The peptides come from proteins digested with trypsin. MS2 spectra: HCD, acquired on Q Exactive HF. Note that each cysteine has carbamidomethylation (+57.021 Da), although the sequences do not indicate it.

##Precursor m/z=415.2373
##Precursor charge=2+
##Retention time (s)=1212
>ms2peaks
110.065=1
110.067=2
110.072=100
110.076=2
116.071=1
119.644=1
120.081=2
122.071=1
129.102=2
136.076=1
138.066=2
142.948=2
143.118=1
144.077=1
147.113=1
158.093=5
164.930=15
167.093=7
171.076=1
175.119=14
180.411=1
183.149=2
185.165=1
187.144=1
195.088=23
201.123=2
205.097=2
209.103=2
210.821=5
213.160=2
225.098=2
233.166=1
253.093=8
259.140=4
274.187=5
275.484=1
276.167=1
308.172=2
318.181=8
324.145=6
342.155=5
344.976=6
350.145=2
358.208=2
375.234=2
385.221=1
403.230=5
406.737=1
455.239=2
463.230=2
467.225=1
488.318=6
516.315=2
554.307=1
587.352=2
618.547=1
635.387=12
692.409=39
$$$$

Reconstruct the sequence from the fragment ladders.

The precursor's neutral mass is 828.460 Da, given m/z 415.2373 and charge 2+.

y series, reading in from the C-terminus, initial value water plus a proton (19.018):
y1 175.119: +156.101 = R
y2 276.167: +101.048 = T
y3 375.234: +99.067 = V
y4 488.318: +113.084 = L/I
y5 635.387: +147.069 = F
y6 692.409: +57.022 = G
MH+ exceeds the last y ion by 137.06, corresponding to H

Reading from the N-terminal end, the b series starts at a proton (1.007):
b2 195.088: +194.081 = a gap, perhaps G + H
b3 342.155: +147.067 = F
b4 455.239: +113.084 = L/I
b5 554.307: +99.068 = V
Between the last b ion and the whole peptide (MH+ - H2O): 257.15 = a gap, perhaps E + K, or R + T

Match: HGFLVTR, calculated mass 828.461 Da. The mass differences alone cannot distinguish L from I.

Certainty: very high, 99%
Ions assigned: y1 (175.119), y2 (276.167), y3 (375.234), y4 (488.318), y5 (635.387), y6 (692.409), b2 (195.088), b3 (342.155), b4 (455.239), b5 (554.307), y1-NH3 (158.093), y2-NH3 (259.140), y3-NH3 (358.208), b3-H2O (324.145), a2 (167.093), int. LV-CO (185.165), int. VT (201.123), int. GF (205.097), int. LV (213.160), int. GFL (318.181), immonium H (110.072), immonium F (120.081)